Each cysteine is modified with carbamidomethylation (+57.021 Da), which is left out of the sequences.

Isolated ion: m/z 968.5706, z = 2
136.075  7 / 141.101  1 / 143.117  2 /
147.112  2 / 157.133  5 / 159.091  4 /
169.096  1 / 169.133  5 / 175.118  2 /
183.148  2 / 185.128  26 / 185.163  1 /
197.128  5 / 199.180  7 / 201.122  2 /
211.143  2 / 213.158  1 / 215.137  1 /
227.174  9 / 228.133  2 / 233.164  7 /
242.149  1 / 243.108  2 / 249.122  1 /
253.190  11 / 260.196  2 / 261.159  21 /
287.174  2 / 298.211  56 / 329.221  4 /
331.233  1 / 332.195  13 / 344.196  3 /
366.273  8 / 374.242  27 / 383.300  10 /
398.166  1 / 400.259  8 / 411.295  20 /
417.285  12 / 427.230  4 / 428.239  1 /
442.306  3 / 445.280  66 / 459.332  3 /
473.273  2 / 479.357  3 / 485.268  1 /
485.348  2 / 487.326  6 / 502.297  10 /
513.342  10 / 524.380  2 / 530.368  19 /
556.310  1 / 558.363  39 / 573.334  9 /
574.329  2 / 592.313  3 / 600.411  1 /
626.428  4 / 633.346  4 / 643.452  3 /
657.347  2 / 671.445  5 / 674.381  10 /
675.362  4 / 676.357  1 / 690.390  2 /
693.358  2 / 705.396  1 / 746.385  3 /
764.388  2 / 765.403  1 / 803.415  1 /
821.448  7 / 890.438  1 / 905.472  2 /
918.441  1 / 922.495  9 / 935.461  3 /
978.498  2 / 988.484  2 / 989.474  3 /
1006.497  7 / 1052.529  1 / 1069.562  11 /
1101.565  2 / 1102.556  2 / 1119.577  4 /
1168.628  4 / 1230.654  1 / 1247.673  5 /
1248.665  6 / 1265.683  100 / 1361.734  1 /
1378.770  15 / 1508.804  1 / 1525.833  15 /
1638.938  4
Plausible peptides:
1. LAIIFLPVFTFTAGNALK | very strong, 99%
PTMs: none | Chemical formula: C96H150N20O22 | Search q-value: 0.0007 | Species: Mus musculus
Labelled peaks: y1 147.112; a2 157.133; PV-CO internal 169.133; LP-CO internal 183.148; b2 185.128; PV internal 197.128; II-CO internal 199.180; LP internal 211.143; II internal 227.174; IF-CO internal 233.164; AGN internal 243.108; FT internal 249.122; y2 260.196; IF internal 261.159; b3 298.211; y3 331.233; PVF internal 344.196; IIF internal 374.242; a4 383.300; b4 411.295; y4 445.280; y5-NH3 485.268; IIFL internal 487.326; y5 502.297; a5 530.368; y6-NH3 556.310; b5 558.363; y6 573.334; PVFTF internal 592.313; y12++ 633.346; a6 643.452; y7-NH3 657.347; b6 671.445; y7 674.381; PVFTFT internal 693.358; y8 821.448; y9-NH3 905.472; y9 922.495; y10-NH3 1052.529; y10 1069.562; y11 1168.628; y12-H2O 1247.673; y12-NH3 1248.665; y12 1265.683; y13-NH3 1361.734; y13 1378.770; y14-NH3 1508.804; y14 1525.833

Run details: The sample material stems from Mus musculus. The sample: strain: Neuro2a; material: cells; genotype: Pdzd8-V5-TurboID knock-in; treatment: biotin; dose: 50 µM; time: 30 min; medium: DMEM complete; extract: streptavidin-enriched biotinylated peptides. Proteins were digested with trypsin. Spectrometer: Q Exactive.